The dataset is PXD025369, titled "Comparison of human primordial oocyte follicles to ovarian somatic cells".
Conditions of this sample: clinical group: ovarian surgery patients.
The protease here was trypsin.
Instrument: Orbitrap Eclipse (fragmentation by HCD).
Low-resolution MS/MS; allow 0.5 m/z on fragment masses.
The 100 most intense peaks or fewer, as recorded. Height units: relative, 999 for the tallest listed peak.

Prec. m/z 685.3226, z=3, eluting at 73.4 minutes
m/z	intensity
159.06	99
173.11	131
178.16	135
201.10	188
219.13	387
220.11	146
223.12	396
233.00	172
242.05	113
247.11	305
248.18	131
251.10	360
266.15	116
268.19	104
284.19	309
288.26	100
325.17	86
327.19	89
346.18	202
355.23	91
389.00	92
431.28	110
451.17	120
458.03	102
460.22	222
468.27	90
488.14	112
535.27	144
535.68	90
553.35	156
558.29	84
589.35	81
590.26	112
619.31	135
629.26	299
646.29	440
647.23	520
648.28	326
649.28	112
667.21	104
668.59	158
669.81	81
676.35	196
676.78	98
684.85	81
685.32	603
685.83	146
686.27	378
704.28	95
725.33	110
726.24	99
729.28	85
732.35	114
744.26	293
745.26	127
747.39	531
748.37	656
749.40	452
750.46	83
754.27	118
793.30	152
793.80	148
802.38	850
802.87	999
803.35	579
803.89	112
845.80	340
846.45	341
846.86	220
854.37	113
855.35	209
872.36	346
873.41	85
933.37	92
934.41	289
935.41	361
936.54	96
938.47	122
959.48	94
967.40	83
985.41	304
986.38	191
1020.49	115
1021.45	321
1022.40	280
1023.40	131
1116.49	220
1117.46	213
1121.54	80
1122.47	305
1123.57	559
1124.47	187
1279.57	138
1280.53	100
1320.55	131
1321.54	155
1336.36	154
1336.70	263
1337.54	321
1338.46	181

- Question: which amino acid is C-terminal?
  K, that is, lysine.

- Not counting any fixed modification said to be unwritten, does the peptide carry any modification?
  None to report.

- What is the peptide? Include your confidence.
  * YSLSPGIGYMIQDTEDHK - 0.99

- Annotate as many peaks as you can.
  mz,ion
802.87,y14^2
223.12,a2
251.10,b2
872.36,y7
845.80,y15^2
284.19,y2
985.41,y8
629.26,y5
744.26,y6
1336.70,y11
1116.49,y9
855.35,y7-NH3
346.18,b3-H2O
986.38,y8 M+1
233.00,b2-H2O
535.27,b10^2 or y14^3
1279.57,y10
745.26,y6 M+1
938.47,b9
451.17,b4
266.15,y2-H2O
854.37,y7-H2O
725.33,y12^2
1280.53,y10 M+1
873.41,y7 M+1
967.40,y8-H2O

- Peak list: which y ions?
  y2, y5, y6, y7, y8, y9, y10, y11, y12, y14 and y15.